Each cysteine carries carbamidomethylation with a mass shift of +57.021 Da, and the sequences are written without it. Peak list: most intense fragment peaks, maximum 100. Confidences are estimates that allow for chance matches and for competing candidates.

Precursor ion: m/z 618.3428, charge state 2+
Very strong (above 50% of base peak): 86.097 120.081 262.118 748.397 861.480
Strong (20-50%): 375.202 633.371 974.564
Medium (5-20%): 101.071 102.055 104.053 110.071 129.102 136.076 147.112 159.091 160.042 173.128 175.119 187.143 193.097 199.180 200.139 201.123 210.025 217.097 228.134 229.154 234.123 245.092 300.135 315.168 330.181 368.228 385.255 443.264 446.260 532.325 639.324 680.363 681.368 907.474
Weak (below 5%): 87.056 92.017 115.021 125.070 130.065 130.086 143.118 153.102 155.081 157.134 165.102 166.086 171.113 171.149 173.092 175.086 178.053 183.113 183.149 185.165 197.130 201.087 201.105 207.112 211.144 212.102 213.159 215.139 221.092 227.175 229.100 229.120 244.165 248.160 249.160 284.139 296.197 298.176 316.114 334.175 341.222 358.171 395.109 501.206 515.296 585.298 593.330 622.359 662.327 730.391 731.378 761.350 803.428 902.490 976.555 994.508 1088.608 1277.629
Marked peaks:
175.119 → y1
385.255 → y3
532.325 → y4
633.371 → y5
748.397 → y6
861.480 → y7
974.564 → y8
1088.608 → y9
262.118 → b2
375.202 → b3
368.228 → y3-NH3
515.296 → y4-NH3
730.391 → y6-H2O
731.378 → y6-NH3
245.092 → b2-NH3
358.171 → b3-NH3
585.298 → b5-H2O
234.123 → a2
183.149 → internal PL-CO
199.180 → internal LI-CO
200.139 → internal NL-CO
201.123 → internal ID-CO
211.144 → internal PL
227.175 → internal LI
228.134 → internal NL
229.120 → internal ID
86.097 → immonium L/I
87.056 → immonium N
120.081 → immonium F
Peptide: FNLIDTFPLR (99%)
Cleavages seen: 8 of 9; Protein match: Sushi repeat-containing protein SRPX (SRPX, P78539); Location: 439-448; Taxon: Homo sapiens

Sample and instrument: Sample organism: Homo sapiens. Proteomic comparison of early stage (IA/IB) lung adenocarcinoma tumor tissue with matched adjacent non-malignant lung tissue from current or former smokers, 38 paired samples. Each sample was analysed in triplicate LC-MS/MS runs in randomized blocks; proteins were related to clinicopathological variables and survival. The sample: material: lung tissue; clinical group: adjacent non-malignant lung tissue; method: nanoLC-MS/MS, Q Exactive Plus, data-dependent, label-free. For these spectra the fragmentation method was HCD.